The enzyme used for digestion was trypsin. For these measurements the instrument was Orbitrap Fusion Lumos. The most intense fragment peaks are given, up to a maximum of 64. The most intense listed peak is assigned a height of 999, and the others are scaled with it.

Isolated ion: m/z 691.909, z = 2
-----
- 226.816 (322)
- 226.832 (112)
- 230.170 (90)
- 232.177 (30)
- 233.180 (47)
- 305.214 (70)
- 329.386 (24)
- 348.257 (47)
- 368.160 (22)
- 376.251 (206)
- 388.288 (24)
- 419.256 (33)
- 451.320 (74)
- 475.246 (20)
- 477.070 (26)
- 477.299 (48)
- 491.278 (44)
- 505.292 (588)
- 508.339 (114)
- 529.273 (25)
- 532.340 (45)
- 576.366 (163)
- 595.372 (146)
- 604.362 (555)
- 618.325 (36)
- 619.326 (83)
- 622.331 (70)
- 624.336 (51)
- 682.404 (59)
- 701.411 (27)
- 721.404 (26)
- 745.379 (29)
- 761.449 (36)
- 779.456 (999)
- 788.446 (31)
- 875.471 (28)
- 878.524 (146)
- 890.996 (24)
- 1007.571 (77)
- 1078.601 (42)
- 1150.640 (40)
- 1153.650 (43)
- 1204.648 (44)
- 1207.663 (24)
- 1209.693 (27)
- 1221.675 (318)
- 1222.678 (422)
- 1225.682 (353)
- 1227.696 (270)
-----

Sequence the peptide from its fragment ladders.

The precursor at m/z 691.909 with charge 2+ has a neutral mass of 1381.803 Da.

y ladder (C-terminus first), start = water + proton (19.018):
y1 451.320: +432.302 = K(+304.21)
y2 508.339: +57.019 = G
y3 595.372: +87.033 = S
y4 682.404: +87.032 = S
y5 779.456: +97.052 = P
y6 878.524: +99.068 = V
y7 1007.571: +129.047 = a gap consistent with E
Beyond the last y ion, up to the whole peptide (MH+): 375.24 = A with the terminal +304.21

b series, read from the N-terminus, beginning at a proton (1.007):
b1 376.251: +375.244 = A with the terminal +304.21
b2 505.292: +129.041 = a gap consistent with E
b3 604.362: +99.070 = V
b4 701.411: +97.049 = P
b5 788.446: +87.035 = S
b6 875.471: +87.025 = S
What remains between the final b ion and the whole peptide (MH+, less water)? 489.33 = a gap that could be G + K(+304.21)

Result: (tmtpro)-A<129.041>VPSSGK(tmtpro), incomplete where a mass is shown.

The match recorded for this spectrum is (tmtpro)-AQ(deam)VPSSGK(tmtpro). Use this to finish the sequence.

Q(deam) weighs 129.043, for the gap of 129.041.
Calculated mass 1381.806 Da; observed 1381.803 Da.

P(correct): 99%
Peak assignments:
305.214 → intact tag
348.257 → a1
376.251 → b1
451.320 → y1
477.299 → a2
505.292 → b2
508.339 → y2
576.366 → a3
595.372 → y3
604.362 → b3
682.404 → y4
701.411 → b4
761.449 → y5-H2O
779.456 → y5
788.446 → b5
875.471 → b6
878.524 → y6
1007.571 → y7